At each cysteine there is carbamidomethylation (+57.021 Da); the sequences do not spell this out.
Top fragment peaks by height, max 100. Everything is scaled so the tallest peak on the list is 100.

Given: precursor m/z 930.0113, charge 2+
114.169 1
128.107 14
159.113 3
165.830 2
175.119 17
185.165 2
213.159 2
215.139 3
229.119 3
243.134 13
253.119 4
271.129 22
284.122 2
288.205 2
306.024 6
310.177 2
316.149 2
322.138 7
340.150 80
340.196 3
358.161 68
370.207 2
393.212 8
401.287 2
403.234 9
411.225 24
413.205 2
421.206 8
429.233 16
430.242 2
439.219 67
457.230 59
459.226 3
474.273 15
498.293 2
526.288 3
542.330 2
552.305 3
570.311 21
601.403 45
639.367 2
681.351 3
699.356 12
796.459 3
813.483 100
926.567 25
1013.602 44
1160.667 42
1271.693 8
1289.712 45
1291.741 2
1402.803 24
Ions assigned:
175.12: y1 +R
288.21: y2 +I
401.29: y3 +L
601.40: y5 +SL
813.48: y7 +PD
926.57: y8 +I
1013.60: y9 +S
1160.67: y10 +F
1289.71: y11 +E
1402.80: y12 +I
271.13: b2 +[+42.0106]-LD
358.16: b3 +S
457.23: b4 +V
570.31: b5 +I
699.36: b6 +E
796.46: y7-NH3
498.29: y9-H2O++
1271.69: y11-H2O
253.12: b2-H2O
340.15: b3-H2O
439.22: b4-H2O
552.31: b5-H2O
681.35: b6-H2O
128.11: a1
243.13: a2
429.23: a4
185.17: int VI-CO
213.16: int VI
316.15: int DSL
413.21: int SIPD
526.29: int PDSLL
639.37: int PDSLLI
Sequences that fit:
- [+42.0106]-LDSVIEFSIPDSLLIR, probability 0.90
Formula: C85H139N19O27
Calculated monoisotopic mass: 1858.0088 Da
Bonds covered: 12 of 15
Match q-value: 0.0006
Organism: Homo sapiens
Neutral mass: 1858.008 Da
Order taken from the database: L1-D2, P10-D11, S12-L13

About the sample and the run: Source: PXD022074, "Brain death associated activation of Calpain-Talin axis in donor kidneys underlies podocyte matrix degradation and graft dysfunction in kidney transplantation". The sample is from Homo sapiens. Sample details: run type: fraction series; material: kidney cortex biopsy, pooled; fraction: gel slice 18. Protein digestion was performed with trypsin. Recorded on Q Exactive HF.